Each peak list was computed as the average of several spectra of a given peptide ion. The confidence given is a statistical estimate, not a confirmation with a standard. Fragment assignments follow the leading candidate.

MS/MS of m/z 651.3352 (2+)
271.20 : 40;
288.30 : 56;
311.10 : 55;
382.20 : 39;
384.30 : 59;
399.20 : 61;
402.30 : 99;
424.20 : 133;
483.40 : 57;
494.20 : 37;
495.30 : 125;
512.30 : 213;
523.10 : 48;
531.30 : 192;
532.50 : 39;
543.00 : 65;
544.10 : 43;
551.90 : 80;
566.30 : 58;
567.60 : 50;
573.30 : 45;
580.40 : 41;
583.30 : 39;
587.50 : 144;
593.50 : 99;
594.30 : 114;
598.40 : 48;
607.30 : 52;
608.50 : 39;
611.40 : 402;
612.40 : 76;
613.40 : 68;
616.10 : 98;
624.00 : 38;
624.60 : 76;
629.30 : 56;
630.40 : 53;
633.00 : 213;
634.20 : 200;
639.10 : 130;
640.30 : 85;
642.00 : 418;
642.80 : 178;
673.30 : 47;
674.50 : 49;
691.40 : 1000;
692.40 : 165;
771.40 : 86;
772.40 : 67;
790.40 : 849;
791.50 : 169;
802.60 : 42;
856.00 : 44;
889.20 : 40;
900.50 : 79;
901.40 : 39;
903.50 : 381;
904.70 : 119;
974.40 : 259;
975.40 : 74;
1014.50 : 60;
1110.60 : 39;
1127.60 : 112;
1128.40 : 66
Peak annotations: 288.30 y2 | 402.30 y3 | 531.30 y4 | 691.40 y5 | 790.40 y6 | 903.50 y7 | 974.40 y8 | 551.90 y9++ | 587.50 y10++ | 399.20 b5 | 512.30 b6 | 611.40 b7 | 771.40 b8 | 900.50 b9 | 1014.50 b10 | 1127.60 b11 | 271.20 y2-NH3 | 384.30 y3-H2O | 673.30 y5-H2O | 311.10 b4-NH3 | 382.20 b5-NH3 | 494.20 b6-H2O | 495.30 b6-NH3 | 594.30 b7-NH3 | 1110.60 b11-NH3 | 642.00 p-H2O++ | 612.40 b7 isotope | 692.40 y5 isotope | 791.50 y6 isotope | 901.40 b9 isotope | 975.40 y8 isotope | 1128.40 b11 isotope
Peptide matches:
- GAAQALVC[Carbamidomethyl]ENLR - 0.99
PTMs: carbamidomethylation on C8; Calculated mass: 1300.6558 Da; Taxon: Schizosaccharomyces pombe; Order not fixed by the main ion series: G1-A2

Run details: The sample originates from Schizosaccharomyces pombe. Dissociation method: CID. Fragment tolerance: 0.5 m/z.